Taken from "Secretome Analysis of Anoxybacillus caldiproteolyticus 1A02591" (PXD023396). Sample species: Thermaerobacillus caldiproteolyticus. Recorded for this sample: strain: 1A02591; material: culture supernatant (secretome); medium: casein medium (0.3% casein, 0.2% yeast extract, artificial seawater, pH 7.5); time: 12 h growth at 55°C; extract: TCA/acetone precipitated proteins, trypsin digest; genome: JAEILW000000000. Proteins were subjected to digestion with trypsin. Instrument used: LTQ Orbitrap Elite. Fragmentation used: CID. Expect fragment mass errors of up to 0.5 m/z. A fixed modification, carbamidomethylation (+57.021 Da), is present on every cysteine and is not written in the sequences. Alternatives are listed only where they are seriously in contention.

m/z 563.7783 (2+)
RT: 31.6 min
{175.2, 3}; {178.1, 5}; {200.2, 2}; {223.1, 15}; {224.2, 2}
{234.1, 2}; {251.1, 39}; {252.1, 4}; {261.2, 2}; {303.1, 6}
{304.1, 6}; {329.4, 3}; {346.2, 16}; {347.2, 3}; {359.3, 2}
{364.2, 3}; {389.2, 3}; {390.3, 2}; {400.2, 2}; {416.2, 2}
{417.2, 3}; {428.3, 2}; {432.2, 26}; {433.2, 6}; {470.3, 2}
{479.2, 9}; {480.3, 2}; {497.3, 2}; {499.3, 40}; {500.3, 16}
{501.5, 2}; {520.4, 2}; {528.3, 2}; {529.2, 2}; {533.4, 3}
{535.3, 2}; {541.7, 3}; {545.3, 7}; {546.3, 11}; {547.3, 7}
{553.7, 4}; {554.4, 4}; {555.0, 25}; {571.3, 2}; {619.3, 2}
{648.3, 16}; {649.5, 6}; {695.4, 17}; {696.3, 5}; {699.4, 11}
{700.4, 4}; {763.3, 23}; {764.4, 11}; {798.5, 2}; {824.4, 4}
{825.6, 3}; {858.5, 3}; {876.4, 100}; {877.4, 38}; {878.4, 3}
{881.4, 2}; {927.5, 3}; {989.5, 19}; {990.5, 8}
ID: HLLDTDEGAR (99%)
Formula: C46H75N15O18
Precursor error: +0.5 ppm
Intensity explained: 69%
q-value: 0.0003
Protein's organism: Thermaerobacillus caldiproteolyticus
Order not fixed by the main ion series: T5-D6
Interpreted peaks: [(175.2, "y1"), (223.1, "a2"), (251.1, "b2"), (303.1, "y3"), (346.2, "b3-H2O"), (364.2, "b3"), (432.2, "y4"), (433.2, "y4 isotope"), (479.2, "b4"), (480.3, "b4 isotope"), (555.0, "prec-H2O++"), (648.3, "y6"), (649.5, "y6 isotope"), (695.4, "b6"), (696.3, "b6 isotope"), (763.3, "y7"), (764.4, "y7 isotope"), (824.4, "b7"), (858.5, "y8-H2O"), (876.4, "y8"), (877.4, "y8 isotope"), (881.4, "b8"), (989.5, "y9"), (990.5, "y9 isotope")]